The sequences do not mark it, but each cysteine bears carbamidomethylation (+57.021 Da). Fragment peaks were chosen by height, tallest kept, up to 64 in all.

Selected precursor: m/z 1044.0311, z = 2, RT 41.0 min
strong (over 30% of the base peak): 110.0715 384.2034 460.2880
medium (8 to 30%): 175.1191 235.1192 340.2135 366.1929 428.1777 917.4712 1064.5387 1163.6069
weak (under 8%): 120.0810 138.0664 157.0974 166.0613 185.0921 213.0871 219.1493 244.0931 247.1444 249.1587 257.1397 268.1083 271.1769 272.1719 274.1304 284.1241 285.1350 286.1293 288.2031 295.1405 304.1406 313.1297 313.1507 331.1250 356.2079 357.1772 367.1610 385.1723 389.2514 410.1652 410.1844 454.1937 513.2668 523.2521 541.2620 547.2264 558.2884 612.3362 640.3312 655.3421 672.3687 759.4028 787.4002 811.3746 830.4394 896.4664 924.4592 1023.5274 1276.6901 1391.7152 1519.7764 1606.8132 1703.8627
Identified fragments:
* 110.0715 = imm H
* 120.0810 = imm F
* 157.0974 = internal PS-CO
* 175.1191 = y1
* 185.0921 = internal PS
* 213.0871 = internal PD
* 219.1493 = a2
* 235.1192 = internal HP
* 244.0931 = internal QD
* 247.1444 = b2
* 257.1397 = internal FH-CO
* 271.1769 = y2-NH3
* 284.1241 = internal PDA
* 285.1350 = internal FH
* 288.2031 = y2
* 295.1405 = internal PSQ-H2O
* 313.1507 = internal PSQ
* 331.1250 = internal SQD
* 356.2079 = a3
* 357.1772 = internal QDL
* 366.1929 = b3-H2O
* 384.2034 = b3
* 385.1723 = internal PDAT
* 389.2514 = y3
* 428.1777 = internal PSQD
* 460.2880 = y4
* 541.2620 = internal PSQDL
* 558.2884 = y5-NH3
* 640.3312 = internal PSQDLV
* 655.3421 = y6-NH3
* 672.3687 = y6
* 759.4028 = y7
* 811.3746 = b7
* 830.4394 = y8
* 896.4664 = a8
* 917.4712 = y9
* 924.4592 = b8
* 1023.5274 = b9
* 1064.5387 = y10
* 1163.6069 = y11
* 1276.6901 = y12
* 1391.7152 = y13
* 1519.7764 = y14
* 1606.8132 = y15
* 1703.8627 = y16
Call: VFHPSQDLVFSASPDATIR, probability 99%
Modified residues: none
Formula: C94H143N25O29
Theoretical neutral mass: 2086.0484 Da
Cleavages seen: 16 of 18

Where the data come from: Derived from Homo sapiens. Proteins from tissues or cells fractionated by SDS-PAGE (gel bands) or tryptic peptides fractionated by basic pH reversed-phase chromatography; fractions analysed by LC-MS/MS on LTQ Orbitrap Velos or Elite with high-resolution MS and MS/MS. Sample details: clinical group: histologically normal; time: adult; material: monocytes; extract: basic reversed-phase peptide fractionation; method: basic reversed-phase fractionation, LTQ Orbitrap Velos; fraction: 17. Frag. method: HCD.